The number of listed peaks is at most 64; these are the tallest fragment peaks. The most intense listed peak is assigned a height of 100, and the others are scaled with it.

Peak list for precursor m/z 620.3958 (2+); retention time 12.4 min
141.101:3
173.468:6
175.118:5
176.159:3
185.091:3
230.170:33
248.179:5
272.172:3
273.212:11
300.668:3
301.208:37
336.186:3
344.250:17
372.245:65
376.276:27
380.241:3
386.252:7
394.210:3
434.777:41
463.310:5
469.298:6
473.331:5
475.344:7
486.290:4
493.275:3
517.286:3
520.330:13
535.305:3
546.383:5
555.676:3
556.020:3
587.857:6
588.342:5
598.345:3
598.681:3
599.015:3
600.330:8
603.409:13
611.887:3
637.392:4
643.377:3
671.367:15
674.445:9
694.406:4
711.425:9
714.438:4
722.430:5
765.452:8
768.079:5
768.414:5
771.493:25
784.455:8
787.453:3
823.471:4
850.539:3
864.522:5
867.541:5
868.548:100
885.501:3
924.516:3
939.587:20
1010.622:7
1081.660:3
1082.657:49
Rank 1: (tmt)-AAPPAGAVK(tmt) (confidence 99%)
Modifications: a TMT 6/10/11-plex tag on the N-terminus and a TMT 6/10/11-plex tag on K9
Calculated monoisotopic mass: 1238.7753 Da
Error: +1.4 ppm
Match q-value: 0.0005
Taxon: Chlamydomonas reinhardtii
Measured neutral mass: 1238.777 Da
Order taken from the database: none
What each peak is:
m/z 868.548: y7
m/z 372.245: b2
m/z 434.777: y7++
m/z 301.208: b1
m/z 230.170: tag ion
m/z 376.276: y1
m/z 771.493: y6
m/z 939.587: y8
m/z 344.250: a2
m/z 603.409: y4
m/z 273.212: a1
m/z 674.445: y5
m/z 765.452: b7
m/z 386.252: y6++
m/z 475.344: y2
m/z 469.298: b3
m/z 546.383: y3
m/z 864.522: b8
m/z 637.392: b5
m/z 694.406: b6
m/z 394.210: int PPAGA
m/z 493.275: int PPAGAV
m/z 611.887: precursor-NH3++

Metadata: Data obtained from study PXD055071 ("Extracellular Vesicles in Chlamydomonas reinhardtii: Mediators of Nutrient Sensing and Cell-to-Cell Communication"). The sample was prepared from Chlamydomonas reinhardtii. Recorded for this sample: material: extracellular vesicles from culture medium. The proteins had been digested by trypsin. Tandem mass spectra were obtained on Orbitrap Fusion by means of HCD fragmentation.